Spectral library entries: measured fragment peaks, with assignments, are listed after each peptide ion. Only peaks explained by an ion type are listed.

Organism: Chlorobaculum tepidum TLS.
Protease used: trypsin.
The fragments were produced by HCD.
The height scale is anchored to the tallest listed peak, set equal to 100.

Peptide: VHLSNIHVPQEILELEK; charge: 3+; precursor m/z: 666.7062
209.139;20 [a2+]
226.119;18 [internal-PQ]
237.134;70 [b2+]
243.134;7 [internal-EI]
251.150;6 [internal-HL]
258.144;9 [y2-H2O+]
276.155;7 [y2+]
350.219;20 [b3+]
355.161;27 [internal-PQE]
389.239;10 [y3+]
401.222;44 [b7++]
452.225;11 [internal-HLSN]
468.245;18 [internal-PQEI]
518.283;8 [y4+]
541.293;6 [y9-NH3++]
549.806;29 [y9++]
551.294;24 [b5+]
581.331;10 [internal-PQEIL]
627.832;9 [b11++]
631.366;13 [y5+]
636.383;11 [a6+]
664.377;72 [b6+]
684.373;8 [b12++]
710.371;18 [internal-PQEILE]
744.449;7 [y6+]
773.440;10 [a7+]
801.436;24 [b7+]
873.495;17 [y7+]
881.490;10 [y15++]
900.503;13 [b8+]
984.526;6 [y8-NH3+]
1001.550;8 [y8+]
1098.603;100 [y9+]
1197.669;10 [y10+]
Match probability: 0.99